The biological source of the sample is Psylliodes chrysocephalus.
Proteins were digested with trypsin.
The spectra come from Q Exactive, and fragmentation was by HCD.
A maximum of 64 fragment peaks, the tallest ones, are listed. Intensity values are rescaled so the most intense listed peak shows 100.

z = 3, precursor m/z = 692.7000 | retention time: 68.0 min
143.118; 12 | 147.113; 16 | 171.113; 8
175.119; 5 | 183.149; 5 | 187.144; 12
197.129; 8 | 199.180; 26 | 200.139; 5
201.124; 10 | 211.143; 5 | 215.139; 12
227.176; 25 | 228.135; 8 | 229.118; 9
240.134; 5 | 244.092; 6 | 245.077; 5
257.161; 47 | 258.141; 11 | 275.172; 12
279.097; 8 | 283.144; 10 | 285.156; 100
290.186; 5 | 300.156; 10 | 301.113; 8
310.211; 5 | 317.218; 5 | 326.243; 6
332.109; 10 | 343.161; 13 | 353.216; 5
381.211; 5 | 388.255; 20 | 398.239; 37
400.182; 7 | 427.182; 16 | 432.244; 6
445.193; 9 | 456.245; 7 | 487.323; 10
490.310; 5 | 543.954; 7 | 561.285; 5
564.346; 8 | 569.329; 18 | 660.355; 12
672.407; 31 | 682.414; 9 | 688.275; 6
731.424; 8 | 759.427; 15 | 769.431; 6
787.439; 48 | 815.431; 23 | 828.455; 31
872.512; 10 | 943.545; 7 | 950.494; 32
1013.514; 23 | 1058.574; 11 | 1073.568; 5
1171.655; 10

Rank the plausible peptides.
IIVQDLSEDLYDGQVLQK
Confidence: confident

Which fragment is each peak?
m/z 147.113: y1+
m/z 199.180: a2+
m/z 227.176: b2+
m/z 257.161: y2-H2O+
m/z 258.141: y2-NH3+
m/z 275.172: y2+
m/z 285.156: GQV internal
m/z 301.113: DGQ internal
m/z 326.243: b3+
m/z 332.109: SED internal
m/z 343.161: VQD internal
m/z 388.255: y3+
m/z 398.239: GQVL internal
m/z 400.182: DGQV internal
m/z 445.193: DLSE internal
m/z 456.245: IVQD internal
m/z 487.323: y4+
m/z 569.329: b5+
m/z 672.407: y6+
m/z 682.414: b6+
m/z 787.439: y7+
m/z 950.494: y8+
m/z 1013.514: b9+

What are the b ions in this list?
b2, b3, b5, b6 and b9.

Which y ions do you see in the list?
y1, y2, y3, y4, y6, y7 and y8.